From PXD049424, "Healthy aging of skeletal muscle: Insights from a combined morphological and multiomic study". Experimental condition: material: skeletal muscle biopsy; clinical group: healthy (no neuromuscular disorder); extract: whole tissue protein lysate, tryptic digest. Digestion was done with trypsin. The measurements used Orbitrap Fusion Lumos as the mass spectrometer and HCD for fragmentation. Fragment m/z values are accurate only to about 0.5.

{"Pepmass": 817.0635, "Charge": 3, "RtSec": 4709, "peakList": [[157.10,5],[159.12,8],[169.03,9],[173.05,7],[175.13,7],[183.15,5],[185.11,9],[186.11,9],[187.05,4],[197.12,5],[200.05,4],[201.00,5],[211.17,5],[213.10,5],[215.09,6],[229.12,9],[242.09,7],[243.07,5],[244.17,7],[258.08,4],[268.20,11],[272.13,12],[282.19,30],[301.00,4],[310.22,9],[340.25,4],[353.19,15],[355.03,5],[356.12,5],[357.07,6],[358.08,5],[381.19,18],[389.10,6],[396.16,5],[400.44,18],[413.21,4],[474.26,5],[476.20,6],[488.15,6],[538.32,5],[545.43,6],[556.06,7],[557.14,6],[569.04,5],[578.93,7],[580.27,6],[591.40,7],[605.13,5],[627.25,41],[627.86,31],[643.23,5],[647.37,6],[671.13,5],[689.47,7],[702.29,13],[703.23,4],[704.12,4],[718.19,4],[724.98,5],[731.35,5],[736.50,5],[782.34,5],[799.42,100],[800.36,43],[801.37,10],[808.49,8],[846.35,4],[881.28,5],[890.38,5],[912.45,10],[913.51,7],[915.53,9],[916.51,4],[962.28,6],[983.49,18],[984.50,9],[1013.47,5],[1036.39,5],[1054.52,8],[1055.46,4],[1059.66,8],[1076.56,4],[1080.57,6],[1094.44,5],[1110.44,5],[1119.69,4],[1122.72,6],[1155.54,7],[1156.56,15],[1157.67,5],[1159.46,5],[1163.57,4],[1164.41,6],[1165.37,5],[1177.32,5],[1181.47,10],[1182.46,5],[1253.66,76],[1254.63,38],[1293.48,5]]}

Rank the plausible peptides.
ANCSDNEFTQALTAAIPPESLTR
Reliability: high
Not ruled out: -

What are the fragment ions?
[(175.13, "y1 +R"), (476.20, "y4 +SLT"), (702.29, "y6 +PE"), (799.42, "y7 +P"), (400.44, "y7 2+"), (912.45, "y8 +I"), (983.49, "y9 +A"), (1054.52, "y10 +A"), (1155.54, "y11 +T"), (605.13, "b6"), (881.28, "b8 +EF"), (1110.44, "b10 +TQ"), (1181.47, "b11 +A"), (157.10, "y1-H2O"), (258.08, "y2-H2O"), (782.34, "y7-NH3"), (169.03, "b2-NH3"), (272.13, "b3-NH3"), (703.23, "y6 isotope"), (800.36, "y7 isotope"), (913.51, "y8 isotope"), (984.50, "y9 isotope"), (1055.46, "y10 isotope"), (1182.46, "b11 isotope")]

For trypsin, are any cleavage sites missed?
It has none.